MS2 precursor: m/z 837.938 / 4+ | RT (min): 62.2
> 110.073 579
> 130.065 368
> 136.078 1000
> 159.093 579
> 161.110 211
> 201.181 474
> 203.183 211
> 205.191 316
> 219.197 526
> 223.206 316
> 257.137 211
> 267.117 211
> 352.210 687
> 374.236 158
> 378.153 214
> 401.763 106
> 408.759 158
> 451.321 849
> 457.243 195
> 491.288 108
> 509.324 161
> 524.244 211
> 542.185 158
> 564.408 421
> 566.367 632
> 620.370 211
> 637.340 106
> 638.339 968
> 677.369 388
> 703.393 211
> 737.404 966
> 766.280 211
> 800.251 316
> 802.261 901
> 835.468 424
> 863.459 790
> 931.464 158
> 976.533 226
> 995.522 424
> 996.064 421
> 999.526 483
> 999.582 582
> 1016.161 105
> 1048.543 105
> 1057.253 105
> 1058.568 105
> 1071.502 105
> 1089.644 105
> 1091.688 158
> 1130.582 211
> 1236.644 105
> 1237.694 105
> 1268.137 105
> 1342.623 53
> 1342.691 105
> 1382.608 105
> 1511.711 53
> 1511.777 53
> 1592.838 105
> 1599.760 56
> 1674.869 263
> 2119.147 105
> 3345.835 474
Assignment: [iTRAQ8plex]-SVEGWILFVTGVHEEATEEDIHDK[iTRAQ8plex], 0.90
Theoretical neutral mass: 3347.7135 Da
Share of listed intensity explained: 26%
Backbone bonds with an ion: 6 of 23
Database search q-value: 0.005
Protein match: RNA-binding protein 8A (RBM8A, Q9Y5S9)
Observed mass: 3347.723 Da
Order not shown by the fragments: S1-G4, F8-I21, H22-D23
Matched peaks: 110.07: H immonium; 159.09: W immonium; 352.21: y3++; 451.32: y1; 677.37: b4; 703.39: y3; 835.47: a5; 863.46: b5; 976.53: b6; 1089.64: b7; 1674.87: precursor++

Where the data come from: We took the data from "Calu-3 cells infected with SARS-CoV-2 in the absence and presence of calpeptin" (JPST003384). Sample: Homo sapiens. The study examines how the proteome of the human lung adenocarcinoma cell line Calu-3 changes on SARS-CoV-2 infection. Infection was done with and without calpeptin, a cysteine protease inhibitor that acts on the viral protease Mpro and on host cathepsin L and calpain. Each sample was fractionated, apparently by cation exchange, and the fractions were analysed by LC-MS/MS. Experimental condition: strain: Calu-3; material: cells. Peptides were produced with trypsin as the protease. The instrument in this experiment was TripleTOF 5600.